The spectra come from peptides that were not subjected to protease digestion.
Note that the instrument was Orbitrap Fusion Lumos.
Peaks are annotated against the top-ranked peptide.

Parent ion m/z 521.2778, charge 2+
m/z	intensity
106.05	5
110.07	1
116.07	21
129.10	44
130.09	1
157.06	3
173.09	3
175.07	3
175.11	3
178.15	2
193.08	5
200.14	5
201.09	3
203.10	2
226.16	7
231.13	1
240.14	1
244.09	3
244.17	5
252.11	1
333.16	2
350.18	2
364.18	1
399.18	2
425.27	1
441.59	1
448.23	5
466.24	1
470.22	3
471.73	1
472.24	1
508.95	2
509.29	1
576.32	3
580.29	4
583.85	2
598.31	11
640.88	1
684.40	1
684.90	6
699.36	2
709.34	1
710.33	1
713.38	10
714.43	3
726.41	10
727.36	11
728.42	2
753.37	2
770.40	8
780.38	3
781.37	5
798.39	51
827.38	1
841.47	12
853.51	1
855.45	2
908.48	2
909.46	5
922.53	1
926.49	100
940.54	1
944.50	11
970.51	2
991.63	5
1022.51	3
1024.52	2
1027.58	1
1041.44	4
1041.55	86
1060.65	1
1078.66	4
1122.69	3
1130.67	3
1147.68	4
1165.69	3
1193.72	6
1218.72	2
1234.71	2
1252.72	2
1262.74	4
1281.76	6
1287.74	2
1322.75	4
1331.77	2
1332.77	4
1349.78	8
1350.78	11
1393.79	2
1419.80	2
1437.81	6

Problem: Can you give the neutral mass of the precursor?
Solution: Mass (neutral) 1040.541 Da, computed as (m/z − 1.00728) × 2.

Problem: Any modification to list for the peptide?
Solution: No.

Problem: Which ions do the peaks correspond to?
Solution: y1 at 116.07 | y2 at 244.17 | y5 at 576.32 | y6 at 713.38 | y7 at 841.47 | y8 at 970.51 | b2 at 201.09 | b4 at 466.24 | b5 at 580.29 | b6 at 727.36 | b6^2 at 364.18 | b7 at 798.39 | b8 at 926.49 | y2-H2O at 226.16 | b4-H2O at 448.23 | b6-H2O at 709.34 | b6-NH3 at 710.33 | b7-H2O at 780.38 | b7-NH3 at 781.37 | b8-H2O at 908.48 | b8-NH3 at 909.46 | a2 at 173.09 | a6 at 699.36 | a7 at 770.40 | p at 1041.55 | int AK at 200.14 | int HN at 252.11 | int NFA at 333.16 | int HNF at 399.18 | int HNFA at 470.22 | immonium H at 110.07

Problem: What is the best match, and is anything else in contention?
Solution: AEKHNFAKP (99%)

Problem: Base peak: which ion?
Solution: The annotation at m/z 926.49 is b8, which stands for the first 8 residues (AEKHNFAK), charge 1+.

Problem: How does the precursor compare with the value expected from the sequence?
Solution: m/z calculated: 521.2774. Resulting error: +0.7 ppm.